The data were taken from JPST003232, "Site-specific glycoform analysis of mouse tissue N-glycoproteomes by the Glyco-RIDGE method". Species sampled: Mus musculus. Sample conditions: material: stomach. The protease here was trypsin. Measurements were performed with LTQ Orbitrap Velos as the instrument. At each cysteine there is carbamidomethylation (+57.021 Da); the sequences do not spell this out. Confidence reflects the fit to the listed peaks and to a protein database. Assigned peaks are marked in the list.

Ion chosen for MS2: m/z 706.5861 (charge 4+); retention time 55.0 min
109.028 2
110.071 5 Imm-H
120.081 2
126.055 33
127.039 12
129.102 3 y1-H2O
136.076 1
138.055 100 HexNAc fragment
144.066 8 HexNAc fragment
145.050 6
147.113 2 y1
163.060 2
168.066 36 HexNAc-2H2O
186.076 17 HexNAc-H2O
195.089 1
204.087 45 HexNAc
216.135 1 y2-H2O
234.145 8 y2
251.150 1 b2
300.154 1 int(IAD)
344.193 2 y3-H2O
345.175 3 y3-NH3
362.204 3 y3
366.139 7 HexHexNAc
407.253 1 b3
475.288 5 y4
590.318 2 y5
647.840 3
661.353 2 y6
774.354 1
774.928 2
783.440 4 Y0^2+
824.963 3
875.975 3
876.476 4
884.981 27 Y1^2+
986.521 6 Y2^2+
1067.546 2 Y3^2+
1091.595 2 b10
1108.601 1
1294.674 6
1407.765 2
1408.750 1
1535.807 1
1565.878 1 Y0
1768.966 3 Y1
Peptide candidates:
- LHRLN(HexNAc3Hex4)ASIADLQSK | 90%
Mods: an N-glycan of composition HexNAc3Hex4 on N5; Monoisotopic mass: 2822.3180 Da; Share of listed intensity explained: 78%; Bonds covered: 8 of 13; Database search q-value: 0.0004; Neutral mass: 2822.315 Da; Residues whose order the peaks leave open: L1-H2, L4-I8